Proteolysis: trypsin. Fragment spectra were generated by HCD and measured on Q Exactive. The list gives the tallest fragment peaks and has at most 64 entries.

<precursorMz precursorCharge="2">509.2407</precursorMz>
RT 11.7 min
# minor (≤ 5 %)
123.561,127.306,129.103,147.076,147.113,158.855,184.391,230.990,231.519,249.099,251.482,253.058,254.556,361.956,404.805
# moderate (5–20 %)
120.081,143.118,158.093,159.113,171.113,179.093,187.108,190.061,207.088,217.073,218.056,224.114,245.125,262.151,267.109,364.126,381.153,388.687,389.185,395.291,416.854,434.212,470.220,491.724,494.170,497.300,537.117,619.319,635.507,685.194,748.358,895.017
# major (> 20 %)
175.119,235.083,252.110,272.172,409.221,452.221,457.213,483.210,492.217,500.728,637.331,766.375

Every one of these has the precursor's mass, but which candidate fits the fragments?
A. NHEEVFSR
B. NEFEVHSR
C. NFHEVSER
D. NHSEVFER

Select A (NHEEVFSR). Tally of matched b and y ions: 8 for A, 3 for B, 2 for C and 4 for D.

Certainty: 99%
Peak annotations: y1 at 175.119, y2 at 262.151, y3 at 409.221, y5 at 637.331, y6 at 766.375, y7^2 at 452.221, b2 at 252.110, b3 at 381.153, y1-NH3 at 158.093, y2-NH3 at 245.125, y5-H2O at 619.319, y6-H2O at 748.358, b2-NH3 at 235.083, b3-NH3 at 364.126, a2 at 224.114, p-NH3^2 at 500.728, int. HE-H2O at 249.099, int. HE at 267.109, imm(F) at 120.081